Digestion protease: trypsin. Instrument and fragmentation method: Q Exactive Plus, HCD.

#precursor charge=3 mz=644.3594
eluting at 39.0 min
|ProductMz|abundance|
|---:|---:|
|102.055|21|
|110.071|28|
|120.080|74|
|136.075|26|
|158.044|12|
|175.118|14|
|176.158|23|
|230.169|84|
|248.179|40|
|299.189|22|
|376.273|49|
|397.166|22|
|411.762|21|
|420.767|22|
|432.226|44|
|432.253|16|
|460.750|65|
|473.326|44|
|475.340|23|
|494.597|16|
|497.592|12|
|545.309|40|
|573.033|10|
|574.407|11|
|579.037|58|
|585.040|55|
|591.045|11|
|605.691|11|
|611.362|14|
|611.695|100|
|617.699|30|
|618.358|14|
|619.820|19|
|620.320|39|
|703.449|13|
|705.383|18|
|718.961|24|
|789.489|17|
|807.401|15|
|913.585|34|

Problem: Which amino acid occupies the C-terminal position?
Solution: Lysine [K].

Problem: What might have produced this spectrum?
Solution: (tmt)-S(ph)PK(tmt)S(ph)PLEVVK(tmt) - 0.99

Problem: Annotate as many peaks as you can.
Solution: y1 376.273, y2 475.340, y3 574.407, y4 703.449, y6 913.585, b1 397.166, y9-H3PO4 2+ 718.961, b4-H3PO4 2+ 460.750, p-H3PO4 3+ 611.695, imm E 102.055, tag ion 230.169

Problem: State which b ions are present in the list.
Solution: b1.

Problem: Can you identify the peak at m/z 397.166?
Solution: Peak at m/z 397.166, assigned b1: the first residue (S), charge 1+.

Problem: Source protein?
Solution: Zinc finger protein 592 isoform X1 (znf592, A0A8M2B5T2), residues 317 to 326.

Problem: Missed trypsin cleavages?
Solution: Yes, 1; the enzyme did not cut after K3.